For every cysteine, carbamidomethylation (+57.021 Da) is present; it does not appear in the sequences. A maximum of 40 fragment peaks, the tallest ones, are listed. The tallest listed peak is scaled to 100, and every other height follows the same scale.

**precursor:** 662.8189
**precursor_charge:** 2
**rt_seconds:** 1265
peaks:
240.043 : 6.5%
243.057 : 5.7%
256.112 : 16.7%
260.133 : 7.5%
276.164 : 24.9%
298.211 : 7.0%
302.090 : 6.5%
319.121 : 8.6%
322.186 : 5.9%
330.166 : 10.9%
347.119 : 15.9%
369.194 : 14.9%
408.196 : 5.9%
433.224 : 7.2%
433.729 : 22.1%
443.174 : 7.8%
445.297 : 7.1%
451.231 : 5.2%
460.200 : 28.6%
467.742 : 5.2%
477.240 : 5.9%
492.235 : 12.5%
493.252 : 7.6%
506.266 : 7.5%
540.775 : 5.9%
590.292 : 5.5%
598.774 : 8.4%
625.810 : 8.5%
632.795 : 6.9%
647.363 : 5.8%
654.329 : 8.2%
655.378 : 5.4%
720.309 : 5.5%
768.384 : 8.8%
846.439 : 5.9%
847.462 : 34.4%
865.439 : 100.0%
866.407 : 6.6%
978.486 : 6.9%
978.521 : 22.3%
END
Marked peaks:
y2+: 276.164
y4+: 492.235
y6+: 768.384
y7+: 865.439
y7++: 433.224
y8+: 978.521
b2+: 347.119
b3+: 460.200
b5+: 720.309
a2+: 319.121
internal LTD: 330.166
Shortlist:
#1 WCLPYLTDTR [99%]
Formula: C60H89N15O17S
Bond coverage: 6 of 9
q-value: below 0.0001
From protein: Vacuolar morphogenesis protein 6 (VAM6, Q07468)
Species: Saccharomyces cerevisiae
Neutral mass: 1323.623 Da
Order taken from the database: W1-C2, T7-D8, T9-R10

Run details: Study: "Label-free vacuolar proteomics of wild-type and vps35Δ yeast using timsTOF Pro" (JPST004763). Sample species: Saccharomyces cerevisiae. Vacuoles were isolated from wild-type and vps35 deletion Saccharomyces cerevisiae grown to stationary phase and analysed by label-free proteomics. The aim was to identify retromer cargoes that accumulate in vacuoles when the retromer subunit Vps35 is missing. enzyme=trypsin. Spectra were acquired on timsTOF Pro.